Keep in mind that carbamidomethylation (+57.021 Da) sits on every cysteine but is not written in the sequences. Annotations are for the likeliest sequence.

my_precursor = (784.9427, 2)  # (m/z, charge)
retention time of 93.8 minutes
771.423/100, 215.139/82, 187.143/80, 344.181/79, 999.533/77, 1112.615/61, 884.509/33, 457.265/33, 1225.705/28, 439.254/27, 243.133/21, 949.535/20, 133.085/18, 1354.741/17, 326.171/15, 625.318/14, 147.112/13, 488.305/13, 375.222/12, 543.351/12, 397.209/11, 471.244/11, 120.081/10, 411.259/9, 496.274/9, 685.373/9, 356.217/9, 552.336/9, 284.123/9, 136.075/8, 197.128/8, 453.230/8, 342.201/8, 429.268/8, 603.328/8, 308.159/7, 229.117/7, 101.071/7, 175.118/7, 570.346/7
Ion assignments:
147.112 → y1
375.222 → y3
488.305 → y4
603.328 → y5
771.423 → y7
884.509 → y8
999.533 → y9
1112.615 → y10
1225.705 → y11
1354.741 → y12
215.139 → b2
344.181 → b3
457.265 → b4
570.346 → b5
685.373 → b6
197.128 → b2-H2O
326.171 → b3-H2O
439.254 → b4-H2O
552.336 → b5-H2O
187.143 → a2
429.268 → a4
229.117 → int. LD
243.133 → int. LE
284.123 → int. PAD
342.201 → int. LLD
356.217 → int. LEL
397.209 → int. DLPA
471.244 → int. ELLD
496.274 → int. PADIV
625.318 → int. PADIVE
Peptide candidates:
- TLELLDLPADIVEK [0.99]
Modified residues: none
Formula: C71H121N15O24
Monoisotopic mass: 1567.8709 Da
Error: -0.0 ppm
Bonds covered: 10 of 13
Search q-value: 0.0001
Source protein: Uncharacterized protein (AXG93_406s1340, A0A176VED4)
Protein positions: 334-347
Neutral mass: 1567.871 Da
Order not fixed by the main ion series: T1-L2, P8-A9, V12-E13

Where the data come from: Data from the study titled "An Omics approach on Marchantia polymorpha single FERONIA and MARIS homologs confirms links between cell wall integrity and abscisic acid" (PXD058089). The sample was taken from Marchantia polymorpha. Sample conditions: run type: fraction series; material: thallus with rhizoids; pooled conditions: Tak-1, Tak-2, Mpfer-1, Mpmri-1; extract: strong cation exchange fractionation; fraction: SCX fraction 6. Digestion: trypsin. The spectra come from Q Exactive Plus, and fragmentation was by HCD.